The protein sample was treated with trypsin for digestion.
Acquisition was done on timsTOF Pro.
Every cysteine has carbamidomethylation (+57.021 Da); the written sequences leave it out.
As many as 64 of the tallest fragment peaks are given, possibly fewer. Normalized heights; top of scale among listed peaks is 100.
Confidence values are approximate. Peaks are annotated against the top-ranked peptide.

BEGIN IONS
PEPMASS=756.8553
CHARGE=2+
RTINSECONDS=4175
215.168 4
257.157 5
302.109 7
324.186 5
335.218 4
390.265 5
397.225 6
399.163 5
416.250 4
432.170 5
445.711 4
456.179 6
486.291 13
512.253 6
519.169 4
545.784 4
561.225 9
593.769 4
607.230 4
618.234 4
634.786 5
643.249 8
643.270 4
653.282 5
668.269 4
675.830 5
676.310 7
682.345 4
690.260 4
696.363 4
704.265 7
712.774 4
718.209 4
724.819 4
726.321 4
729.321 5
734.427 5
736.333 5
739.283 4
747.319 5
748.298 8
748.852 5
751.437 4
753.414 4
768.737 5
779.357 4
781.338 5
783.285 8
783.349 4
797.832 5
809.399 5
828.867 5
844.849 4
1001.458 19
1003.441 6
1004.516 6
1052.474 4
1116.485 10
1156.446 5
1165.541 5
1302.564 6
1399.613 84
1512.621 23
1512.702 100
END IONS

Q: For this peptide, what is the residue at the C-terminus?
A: Residue: lysine (K).

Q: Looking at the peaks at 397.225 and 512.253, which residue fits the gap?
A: Observed 115.028, residue mass 115.027, matched to aspartate (D).

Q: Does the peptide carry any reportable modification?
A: No modification to report.

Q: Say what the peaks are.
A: [(486.291, "y4"), (1001.458, "y9"), (1116.485, "y10 +D"), (1302.564, "y11 +W"), (1399.613, "y12 +P"), (397.225, "b3 +LPW"), (512.253, "b4 +D"), (643.270, "y11-NH3^2"), (1512.702, "p"), (399.163, "PWD internal"), (668.269, "PWDGPD internal")]

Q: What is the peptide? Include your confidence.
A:
* LPWDGPDDMPLEK	0.99

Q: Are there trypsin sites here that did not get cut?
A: None present.

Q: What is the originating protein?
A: Serotransferrin (A0A8C1Y1W7, Cyprinus carpio), residues 154 to 166 (other genes whose proteins hold it: 28).

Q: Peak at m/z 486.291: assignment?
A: m/z 486.291 corresponds to y4, i.e. the last 4 residues (PLEK), charge 1+.

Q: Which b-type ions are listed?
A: b3 and b4.